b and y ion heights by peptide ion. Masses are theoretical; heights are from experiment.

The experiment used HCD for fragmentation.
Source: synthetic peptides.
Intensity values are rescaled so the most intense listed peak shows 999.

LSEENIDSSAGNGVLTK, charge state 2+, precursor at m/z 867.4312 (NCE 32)
147.113: 70 y1, 201.123: 170 b2, 248.160: 220 y2, 361.245: 300 y3, 459.209: 90 b4,
517.334: 140 y5, 573.251: 190 b5, 631.377: 70 y6, 686.336: 130 b6, 688.399: 230 y7,
759.436: 150 y8, 846.468: 240 y9, 933.500: 420 y10, 1048.527: 999 y11, 1161.611: 270 y12,
1275.654: 210 y13, 1404.697: 90 y14

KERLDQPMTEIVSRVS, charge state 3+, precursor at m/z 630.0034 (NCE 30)
106.050: 395 y1, 258.145: 79 b2, 321.682: 53 b5^2+, 361.219: 79 y3, 385.711: 342 b6^2+,
434.238: 631 b7^2+, 448.251: 473 y4, 499.758: 473 b8^2+, 547.320: 973 y5, 550.282: 158 b9^2+,
559.797: 105 y10^2+, 614.803: 316 b10^2+, 642.357: 447 b5, 660.404: 710 y6, 671.345: 184 b11^2+,
770.416: 578 b6, 789.446: 657 y7, 880.454: 263 y15^2+, 890.494: 999 y8, 998.509: 158 b8,
1021.535: 210 y9

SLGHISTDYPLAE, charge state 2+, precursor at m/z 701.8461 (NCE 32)
148.060: 549 y1, 201.123: 50 b2, 219.098: 839 y2, 332.182: 50 y3, 395.204: 340 b4,
406.201: 70 b8^2+, 429.234: 500 y4, 487.733: 160 b9^2+, 508.288: 350 b5, 536.259: 340 b10^2+,
592.298: 30 y5, 592.801: 20 b11^2+, 595.320: 90 b6, 628.320: 10 b12^2+, 696.367: 40 b7,
811.394: 490 b8, 974.458: 999 b9, 1071.510: 50 b10, 1184.595: 90 b11, 1255.632: 10 b12

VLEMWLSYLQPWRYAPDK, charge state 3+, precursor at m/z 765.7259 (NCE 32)
147.113: 200 y1, 213.160: 959 b2, 262.140: 80 y2, 342.202: 599 b3, 359.193: 819 y3,
430.230: 90 y4, 473.243: 60 b4, 516.767: 60 y8^2+, 593.293: 100 y5, 637.338: 120 y10^2+,
718.870: 130 y11^2+, 762.386: 639 y12^2+, 818.928: 569 y13^2+, 911.967: 460 y14^2+, 935.473: 60 y7,
977.488: 330 y15^2+, 1032.526: 999 y8, 1042.009: 480 y16^2+, 1098.551: 110 y17^2+, 1160.585: 200 y9,
1273.669: 210 y10, 1436.732: 130 y11, 1523.764: 190 y12, 1636.848: 70 y13

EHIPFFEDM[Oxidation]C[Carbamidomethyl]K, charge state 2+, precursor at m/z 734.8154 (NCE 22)
267.109: 430 b2, 380.193: 929 b3, 454.179: 30 y3, 545.223: 30 y8^2+, 569.206: 20 y4,
601.765: 40 y9^2+, 670.294: 20 y10^2+, 698.248: 20 y5, 845.317: 30 y6, 992.385: 20 y7,
1015.452: 10 b8, 1089.438: 999 y8, 1202.522: 120 y9

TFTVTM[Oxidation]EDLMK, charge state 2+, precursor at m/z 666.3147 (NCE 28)
147.113: 140 y1, 249.123: 569 b2, 278.153: 60 y2, 350.171: 240 b3, 391.237: 60 y3,
442.199: 90 y7^2+, 449.239: 30 b4, 491.733: 30 y8^2+, 506.264: 50 y4, 542.257: 100 y9^2+,
615.791: 40 y10^2+, 635.307: 90 y5, 782.342: 140 y6, 883.390: 889 y7, 941.392: 30 b8,
982.458: 350 y8, 1083.506: 999 y9

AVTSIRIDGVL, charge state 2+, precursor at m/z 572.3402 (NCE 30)
132.102: 420 y1, 171.113: 460 b2, 231.170: 60 y2, 272.160: 70 b3, 371.235: 60 b7^2+,
457.259: 50 b9^2+, 487.287: 30 y9^2+, 628.378: 60 b6, 672.404: 150 y6, 785.488: 140 y7,
856.489: 100 b8, 872.520: 290 y8, 913.510: 400 b9, 973.568: 999 y9, 1012.579: 360 b10,
1072.636: 30 y10

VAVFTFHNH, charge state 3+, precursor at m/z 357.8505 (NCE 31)
156.077: 500 y1, 171.113: 769 b2, 270.120: 999 y2, 277.627: 100 y4^2+, 328.151: 230 y5^2+,
401.685: 190 y6^2+, 407.179: 769 y3, 554.247: 649 y4, 655.295: 689 y5, 802.363: 380 y6

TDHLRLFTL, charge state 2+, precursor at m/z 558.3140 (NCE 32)
132.102: 190 y1, 217.082: 90 b2, 233.150: 360 y2, 312.167: 220 b5^2+, 354.141: 320 b3,
368.709: 300 b6^2+, 380.218: 20 y3, 442.243: 390 b7^2+, 450.277: 999 y7^2+, 467.225: 50 b4,
492.767: 290 b8^2+, 507.790: 150 y8^2+, 623.326: 200 b5, 649.403: 440 y5, 736.410: 200 b6,
762.487: 709 y6, 883.478: 280 b7, 899.546: 300 y7, 984.526: 70 b8, 1014.573: 40 y8

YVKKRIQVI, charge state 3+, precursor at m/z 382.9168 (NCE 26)
132.102: 450 y1, 231.170: 50 y2, 263.139: 100 b2, 394.761: 10 b6^2+, 442.806: 160 y7^2+,
458.790: 500 b7^2+, 492.340: 180 y8^2+, 508.324: 999 b8^2+, 628.414: 10 y5, 756.509: 40 y6,
916.573: 40 b7

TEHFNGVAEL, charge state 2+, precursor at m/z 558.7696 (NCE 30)
132.102: 599 y1, 261.145: 110 y2, 332.182: 70 y3, 368.156: 210 b3, 515.225: 220 b4,
629.268: 130 b5, 686.289: 529 b6, 785.358: 859 b7, 856.395: 999 b8, 985.437: 420 b9

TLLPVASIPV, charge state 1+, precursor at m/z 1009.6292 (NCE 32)
215.139: 999 y2, 328.223: 333 y3, 415.255: 157 y4, 425.276: 157 b4, 486.292: 98 y5,
524.344: 118 b5, 595.381: 176 b6, 682.413: 294 y7, 795.497: 59 y8

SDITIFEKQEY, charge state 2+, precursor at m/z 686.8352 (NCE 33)
182.081: 942 y1, 203.066: 547 b2, 316.150: 641 b3, 417.198: 999 b4, 439.182: 170 y3,
530.282: 132 b5, 567.277: 716 y4, 596.298: 19 b10^2+, 677.350: 57 b6, 696.320: 358 y5,
806.393: 38 b7, 843.388: 792 y6, 934.488: 38 b8, 956.472: 302 y7, 1057.520: 283 y8,
1062.547: 320 b9, 1191.589: 94 b10